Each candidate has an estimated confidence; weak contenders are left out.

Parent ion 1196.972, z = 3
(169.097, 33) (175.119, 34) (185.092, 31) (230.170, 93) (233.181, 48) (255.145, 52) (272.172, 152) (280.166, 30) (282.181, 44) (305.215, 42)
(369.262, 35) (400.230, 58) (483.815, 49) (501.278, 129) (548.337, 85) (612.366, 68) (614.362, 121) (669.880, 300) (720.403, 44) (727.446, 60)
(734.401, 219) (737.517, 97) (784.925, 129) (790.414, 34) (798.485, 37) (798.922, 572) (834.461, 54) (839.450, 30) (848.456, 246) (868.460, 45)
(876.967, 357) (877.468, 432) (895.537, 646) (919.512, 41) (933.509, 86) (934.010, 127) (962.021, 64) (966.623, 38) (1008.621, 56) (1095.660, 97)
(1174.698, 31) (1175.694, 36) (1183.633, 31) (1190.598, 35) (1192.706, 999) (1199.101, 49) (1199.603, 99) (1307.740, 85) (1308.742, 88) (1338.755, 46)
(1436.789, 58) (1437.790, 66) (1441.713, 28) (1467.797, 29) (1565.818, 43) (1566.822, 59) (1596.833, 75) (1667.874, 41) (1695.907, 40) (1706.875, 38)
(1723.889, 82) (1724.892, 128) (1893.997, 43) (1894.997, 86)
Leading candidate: [TMTpro]-K[TMTpro]TQEQDEEVGLGTEEDPSLPALLTQPR
Confidence: very high
Mods: a TMTpro tag on the N-terminus and a TMTpro tag on K1
Matched intensity: 90%
Bonds covered: 23 of 26
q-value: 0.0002
Protein: DNA-directed RNA polymerase I subunit RPA1 (POLR1A, O95602)
Neutral mass: 3587.894 Da
Ions assigned: int(PA) (169.097), y1 (175.119), int(PS) (185.092), y2-NH3 (255.145), y2 (272.172), int(LPA) (282.181), cleaved tag (305.215), b1(2+) (369.262), y3 (400.230), b3(2+) (483.815), y4 (501.278), b4(2+) (548.337), b5(2+) (612.366), y5 (614.362), b6(2+) (669.880), y6 (727.446), b7(2+) (734.401), b1 (737.517), b8-NH3(2+) (790.414), y7 (798.485), b8(2+) (798.922), b9-H2O(2+) (839.450), b9(2+) (848.456), b10-NH3(2+) (868.460), b10(2+) (876.967), b10(2+) M+1 (877.468), y8 (895.537), b11(2+) (933.509), b11(2+) M+1 (934.010), b12(2+) (962.021), b3 (966.623), y9 (1008.621), b4 (1095.660), y11-H2O (1174.698), y11-H2O M+1 (1175.694), y11 (1192.706), b16(2+) (1199.101), b16(2+) M+1 (1199.603), y12 (1307.740), y12 M+1 (1308.742), b6 (1338.755), b7 (1467.797), y14 (1565.818), y14 M+1 (1566.822), b8 (1596.833), b9 (1695.907), y16-NH3 (1706.875), y16 (1723.889), y16 M+1 (1724.892), y18 (1893.997), y18 M+1 (1894.997)

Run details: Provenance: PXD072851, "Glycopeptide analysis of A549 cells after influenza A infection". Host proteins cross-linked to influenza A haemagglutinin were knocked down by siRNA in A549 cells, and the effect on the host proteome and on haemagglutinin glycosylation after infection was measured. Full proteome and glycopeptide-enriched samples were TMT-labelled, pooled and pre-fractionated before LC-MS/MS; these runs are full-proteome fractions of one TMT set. Sample details: organism: Homo sapiens; influenza A virus; strain: A549; material: cells; fraction: F13. Digest: trypsin. Ion dissociation was performed by HCD.